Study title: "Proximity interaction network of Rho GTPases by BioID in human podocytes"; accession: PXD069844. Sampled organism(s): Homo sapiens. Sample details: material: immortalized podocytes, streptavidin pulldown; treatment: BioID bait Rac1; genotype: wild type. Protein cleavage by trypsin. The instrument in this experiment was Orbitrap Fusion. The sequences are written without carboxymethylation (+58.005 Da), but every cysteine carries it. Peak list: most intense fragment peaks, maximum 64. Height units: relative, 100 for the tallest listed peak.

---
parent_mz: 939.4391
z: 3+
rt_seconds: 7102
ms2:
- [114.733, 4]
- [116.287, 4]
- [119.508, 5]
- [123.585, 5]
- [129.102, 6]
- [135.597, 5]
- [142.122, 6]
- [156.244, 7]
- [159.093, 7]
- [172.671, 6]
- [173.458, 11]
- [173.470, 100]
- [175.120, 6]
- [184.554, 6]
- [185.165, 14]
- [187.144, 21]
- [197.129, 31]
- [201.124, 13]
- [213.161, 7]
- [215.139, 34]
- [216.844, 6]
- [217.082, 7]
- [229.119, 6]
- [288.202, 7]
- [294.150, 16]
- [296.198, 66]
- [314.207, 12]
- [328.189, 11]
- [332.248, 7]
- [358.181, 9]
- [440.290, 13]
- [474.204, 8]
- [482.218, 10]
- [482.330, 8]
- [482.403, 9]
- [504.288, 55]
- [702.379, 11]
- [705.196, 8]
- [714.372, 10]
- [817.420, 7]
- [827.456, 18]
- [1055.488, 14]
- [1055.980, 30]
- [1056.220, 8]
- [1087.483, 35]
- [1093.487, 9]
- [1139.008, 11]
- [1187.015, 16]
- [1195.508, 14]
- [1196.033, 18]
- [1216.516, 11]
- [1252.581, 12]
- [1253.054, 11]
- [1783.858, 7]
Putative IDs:
1. LTVIDTPGFGDHINNENCWQPIM[Oxidation]K, fairly high, 90%
PTMs: oxidation on M23 | Chemical formula: C123H186N32O40S2 | Mass error: +0.3 ppm | Matched intensity: 53% | Cleavages seen: 7 of 23 | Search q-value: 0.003 | Source protein: Septin-9 (SEPTIN9, Q9UHD8) | Protein positions: 358-381 | Organism: Homo sapiens | Measured neutral mass: 2815.295 Da
Matched peaks:
y(1)-H2O: 129.102
imm. W: 159.093
int(VI-CO): 185.165
a(2): 187.144
b(2)-H2O: 197.129
int(TV): 201.124
int(VI): 213.161
b(2): 215.139
int(DT): 217.082
int(ID): 229.119
y(2): 294.150
b(3)-H2O: 296.198
b(3): 314.207
int(VID): 328.189
int(PIM[Oxidation]): 358.181
y(4)-CH4SO: 440.290
int(PGFGD): 474.204
y(4): 504.288
y(18)-CH4SO++: 1055.488
y(18)++: 1087.483
y(8): 1093.487
y(20)-NH3++: 1187.015
y(20)++: 1195.508